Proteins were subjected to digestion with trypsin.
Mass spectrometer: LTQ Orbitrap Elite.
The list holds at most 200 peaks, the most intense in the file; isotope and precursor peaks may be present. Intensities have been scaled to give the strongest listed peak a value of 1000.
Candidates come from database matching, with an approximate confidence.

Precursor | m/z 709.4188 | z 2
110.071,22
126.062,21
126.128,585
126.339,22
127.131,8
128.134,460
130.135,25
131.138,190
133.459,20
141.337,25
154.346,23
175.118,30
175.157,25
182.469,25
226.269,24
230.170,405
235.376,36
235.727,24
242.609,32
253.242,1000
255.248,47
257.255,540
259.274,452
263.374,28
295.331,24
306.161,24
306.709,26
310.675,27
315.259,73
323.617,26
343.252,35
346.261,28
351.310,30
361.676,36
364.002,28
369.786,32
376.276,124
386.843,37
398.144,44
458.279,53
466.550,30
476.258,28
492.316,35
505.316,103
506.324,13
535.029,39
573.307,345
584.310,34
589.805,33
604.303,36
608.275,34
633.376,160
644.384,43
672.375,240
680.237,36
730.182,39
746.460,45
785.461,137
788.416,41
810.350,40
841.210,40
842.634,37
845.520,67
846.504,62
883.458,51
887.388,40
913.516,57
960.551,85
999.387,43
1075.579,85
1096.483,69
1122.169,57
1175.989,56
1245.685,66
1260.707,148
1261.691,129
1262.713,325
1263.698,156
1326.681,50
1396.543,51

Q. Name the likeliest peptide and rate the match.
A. (+229.16)-IDDVIQEK(+229.16)
Conf.: 99%

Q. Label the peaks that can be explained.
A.
ion	m/z
tag reporter	126.13
tag reporter	127.13
tag reporter	128.13
tag reporter	130.14
tag reporter	131.14
cleaved tag	230.17
a1	315.26
b1	343.25
y1	376.28
b2	458.28
y2	505.32
y2 iso1	506.32
b3	573.31
y3	633.38
a4	644.38
b4	672.38
y4	746.46
b5	785.46
y5	845.52
b6	913.52
y6	960.55
y7	1075.58

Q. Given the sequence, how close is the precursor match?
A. Taking 709.4188 as the calculated m/z, the error equals 0.0 ppm.